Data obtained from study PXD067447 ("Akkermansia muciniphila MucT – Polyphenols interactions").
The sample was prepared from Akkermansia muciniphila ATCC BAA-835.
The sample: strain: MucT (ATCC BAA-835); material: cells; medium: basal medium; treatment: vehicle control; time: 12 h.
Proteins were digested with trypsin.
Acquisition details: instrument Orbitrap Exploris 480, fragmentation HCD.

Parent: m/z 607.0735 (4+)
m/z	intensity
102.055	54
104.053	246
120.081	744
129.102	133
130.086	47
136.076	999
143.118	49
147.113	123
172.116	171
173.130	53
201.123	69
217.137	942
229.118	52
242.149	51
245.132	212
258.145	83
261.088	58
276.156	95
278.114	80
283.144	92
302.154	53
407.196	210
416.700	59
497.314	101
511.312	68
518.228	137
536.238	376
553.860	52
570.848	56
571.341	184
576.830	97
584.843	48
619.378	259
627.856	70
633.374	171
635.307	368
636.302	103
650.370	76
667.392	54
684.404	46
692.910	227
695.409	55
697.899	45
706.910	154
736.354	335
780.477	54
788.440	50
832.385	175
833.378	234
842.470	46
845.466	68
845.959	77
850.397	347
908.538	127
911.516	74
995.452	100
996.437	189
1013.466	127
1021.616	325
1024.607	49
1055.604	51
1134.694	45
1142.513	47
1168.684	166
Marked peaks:
102.06: imm. E
104.05: imm. M
120.08: imm. F
129.10: y1-H2O
130.09: y1-NH3
136.08: imm. Y
147.11: y1
173.13: int TV-CO
201.12: int TV
217.14: a2
229.12: int DI
242.15: int IAG
245.13: b2
258.15: y2-H2O
261.09: int EM
276.16: y2
278.11: int YN
302.15: b3
407.20: y3
416.70: y7-H2O 2+
518.23: y4-H2O
536.24: y4
571.34: b5
576.83: b11 2+
633.37: b12 2+
635.31: y5
697.90: b13-H2O 2+
706.91: b13 2+
736.35: y6
788.44: b14 2+
832.39: y7-H2O
833.38: y7-NH3
845.47: b15 2+
850.40: y7
911.52: b8
995.45: y8-H2O
996.44: y8-NH3
1013.47: y8
1024.61: b9
1142.51: y9-H2O
Sequence: MIGLRPKDIAGLFYNTVEMEK (confidence 0.99)
Mass error: +4.3 ppm
Explained intensity: 76%
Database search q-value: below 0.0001
Protein match: RNA helicase (Amuc_0452, B2UNH8)
Protein's organism: Akkermansia muciniphila
Neutral mass: 2424.265 Da
Residues whose order the peaks leave open: M1-I2, L4-R5, P6-D8, A10-G11